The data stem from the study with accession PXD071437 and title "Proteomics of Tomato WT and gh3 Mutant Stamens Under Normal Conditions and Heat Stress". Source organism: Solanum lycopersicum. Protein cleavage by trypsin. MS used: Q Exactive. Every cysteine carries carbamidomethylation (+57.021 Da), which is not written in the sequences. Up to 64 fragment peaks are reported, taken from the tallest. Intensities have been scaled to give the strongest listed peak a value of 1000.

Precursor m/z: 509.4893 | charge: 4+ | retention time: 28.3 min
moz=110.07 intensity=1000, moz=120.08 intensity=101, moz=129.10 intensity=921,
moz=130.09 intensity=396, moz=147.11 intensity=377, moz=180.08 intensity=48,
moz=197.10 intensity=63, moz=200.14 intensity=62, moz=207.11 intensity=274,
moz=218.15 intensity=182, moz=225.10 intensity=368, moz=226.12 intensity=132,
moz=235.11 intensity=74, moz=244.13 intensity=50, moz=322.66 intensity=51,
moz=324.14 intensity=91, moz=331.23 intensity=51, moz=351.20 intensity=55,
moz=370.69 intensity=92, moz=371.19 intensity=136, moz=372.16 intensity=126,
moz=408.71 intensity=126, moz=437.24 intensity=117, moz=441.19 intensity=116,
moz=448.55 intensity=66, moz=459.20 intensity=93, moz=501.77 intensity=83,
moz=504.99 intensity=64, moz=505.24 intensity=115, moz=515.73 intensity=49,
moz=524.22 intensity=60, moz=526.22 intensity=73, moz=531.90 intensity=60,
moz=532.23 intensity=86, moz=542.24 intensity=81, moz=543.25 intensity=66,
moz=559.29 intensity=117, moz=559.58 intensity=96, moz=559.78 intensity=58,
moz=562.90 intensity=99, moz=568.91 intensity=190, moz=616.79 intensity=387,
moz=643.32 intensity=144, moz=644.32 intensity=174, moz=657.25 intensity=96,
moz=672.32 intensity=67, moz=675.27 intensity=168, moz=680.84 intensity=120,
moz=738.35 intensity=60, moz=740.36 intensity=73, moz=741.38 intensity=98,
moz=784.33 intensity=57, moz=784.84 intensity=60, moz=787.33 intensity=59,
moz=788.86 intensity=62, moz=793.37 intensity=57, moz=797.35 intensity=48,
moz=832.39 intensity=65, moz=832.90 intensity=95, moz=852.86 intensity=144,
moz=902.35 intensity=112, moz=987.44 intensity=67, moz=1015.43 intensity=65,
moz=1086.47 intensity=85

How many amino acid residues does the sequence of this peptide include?
It has 17 residues.

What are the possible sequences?
HSFSTDKDDEEREQLAK
How sure: 99%
Not ruled out: -

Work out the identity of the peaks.
110.07 [immonium H], 120.08 [immonium F], 129.10 [y1-H2O], 130.09 [y1-NH3], 147.11 [y1], 197.10 [a2], 200.14 [y2-H2O], 207.11 [int(SF-CO)], 218.15 [y2], 225.10 [b2], 235.11 [int(SF)], 244.13 [int(DK)], 331.23 [y3], 371.19 [int(EQL)], 372.16 [b3], 437.24 [y7++], 441.19 [b4-H2O], 459.20 [b4], 501.77 [y8++], 504.99 [precursor-H2O++++], 505.24 [precursor-NH3++++], 526.22 [b13+++], 542.24 [b5-H2O], 543.25 [int(EREQ)], 568.91 [b14+++], 616.79 [y10++], 672.32 [y11-NH3++], 675.27 [b6], 680.84 [y11++], 738.35 [y12++], 832.39 [y14++], 832.90 [y14++ iso1], 852.86 [b14++]

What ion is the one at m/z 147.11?
m/z 147.11 is y1: the last residue (K), charge 1+.